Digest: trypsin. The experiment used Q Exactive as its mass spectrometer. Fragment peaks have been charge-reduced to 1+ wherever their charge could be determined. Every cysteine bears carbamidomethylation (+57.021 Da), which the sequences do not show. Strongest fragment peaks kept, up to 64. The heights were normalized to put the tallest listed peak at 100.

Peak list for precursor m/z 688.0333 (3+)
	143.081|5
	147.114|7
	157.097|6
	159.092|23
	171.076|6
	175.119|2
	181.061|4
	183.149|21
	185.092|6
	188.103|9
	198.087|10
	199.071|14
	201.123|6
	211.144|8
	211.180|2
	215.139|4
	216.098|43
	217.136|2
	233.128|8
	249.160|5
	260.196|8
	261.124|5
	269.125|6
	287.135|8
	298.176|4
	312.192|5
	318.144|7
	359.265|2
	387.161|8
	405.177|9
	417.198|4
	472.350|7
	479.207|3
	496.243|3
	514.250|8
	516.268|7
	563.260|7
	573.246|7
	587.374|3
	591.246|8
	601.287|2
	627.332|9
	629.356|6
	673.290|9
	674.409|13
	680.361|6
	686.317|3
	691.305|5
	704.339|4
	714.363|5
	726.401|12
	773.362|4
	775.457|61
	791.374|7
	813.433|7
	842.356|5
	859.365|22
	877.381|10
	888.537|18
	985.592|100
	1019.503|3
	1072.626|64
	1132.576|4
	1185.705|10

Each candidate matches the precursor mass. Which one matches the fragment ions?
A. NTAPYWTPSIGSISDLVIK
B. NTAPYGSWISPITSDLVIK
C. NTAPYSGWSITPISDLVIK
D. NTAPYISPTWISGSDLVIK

NTAPYGSWISPITSDLVIK, labeled B.

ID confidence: 0.99
Interpreted peaks:
- y1 +K, 147.114
- y2 +I, 260.196
- y3 +V, 359.265
- y4 +L, 472.350
- y5 +D, 587.374
- y6 +S, 674.409
- y7 +T, 775.457
- y8 +I, 888.537
- y9 +P, 985.592
- y10 +S, 1072.626
- y11 +I, 1185.705
- b2 +NT, 216.098
- b3 +A, 287.135
- b7, 691.305
- b8 +W, 877.381
- b2-18, 198.087
- b2-17, 199.071
- b3-18, 269.125
- b7-18, 673.290
- b8-18, 859.365
- a2, 188.103
- SP-28 internal, 157.097
- PI-28 internal, 183.149
- SP internal, 185.092
- IS internal, 201.123
- PI internal, 211.144
- IT internal, 215.139
- PY-28 internal, 233.128
- PY internal, 261.124
- ISP internal, 298.176
- PIT internal, 312.192
- PYG internal, 318.144
- PYGS internal, 405.177
- ITSD internal, 417.198
- PITSD internal, 514.250
- PITSDL internal, 627.332
- PYGSWI internal, 704.339
- imm(W), 159.092